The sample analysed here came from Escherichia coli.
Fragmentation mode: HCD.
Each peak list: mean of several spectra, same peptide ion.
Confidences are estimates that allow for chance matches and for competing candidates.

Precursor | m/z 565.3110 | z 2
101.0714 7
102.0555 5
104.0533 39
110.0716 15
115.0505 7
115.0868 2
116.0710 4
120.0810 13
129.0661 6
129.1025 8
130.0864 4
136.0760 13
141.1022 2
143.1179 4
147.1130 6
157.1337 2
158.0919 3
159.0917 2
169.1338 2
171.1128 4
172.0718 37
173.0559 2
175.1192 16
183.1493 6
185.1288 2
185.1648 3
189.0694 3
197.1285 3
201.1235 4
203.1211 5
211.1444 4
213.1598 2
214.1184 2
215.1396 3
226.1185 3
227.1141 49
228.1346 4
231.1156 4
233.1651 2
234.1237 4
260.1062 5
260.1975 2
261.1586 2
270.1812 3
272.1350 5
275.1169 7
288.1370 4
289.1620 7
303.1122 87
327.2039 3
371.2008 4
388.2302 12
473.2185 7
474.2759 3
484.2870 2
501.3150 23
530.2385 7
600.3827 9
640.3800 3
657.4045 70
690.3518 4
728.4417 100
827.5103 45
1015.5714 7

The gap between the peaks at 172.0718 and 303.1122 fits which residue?
Difference 131.0404, in line with methionine (M) (residue mass 131.0405).

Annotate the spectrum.
101.07 (internal AG-CO), 104.05 (M immonium), 115.05 (b1), 129.07 (internal AG), 143.12 (internal VA-CO), 158.09 (y1-NH3), 171.11 (internal VA), 172.07 (b2), 175.12 (y1), 185.16 (internal VI-CO), 189.07 (internal GM), 203.12 (internal MV-CO), 213.16 (internal VI), 214.12 (internal VN), 228.13 (internal VAG), 231.12 (internal MV), 270.18 (internal GVI), 272.14 (y2-NH3), 275.12 (a3), 288.14 (internal GMV), 289.16 (y2), 303.11 (b3), 327.20 (internal IVN), 371.20 (y3-NH3), 388.23 (y3), 473.22 (b5), 484.29 (y4-NH3), 501.32 (y4), 530.24 (b6), 600.38 (y5), 640.38 (y6-NH3), 657.40 (y6), 728.44 (y7), 827.51 (y8), 1015.57 (y10)

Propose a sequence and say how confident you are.
[Carbamyl]-AGMVAGVIVNR
P(correct): 99%
Runners-up: -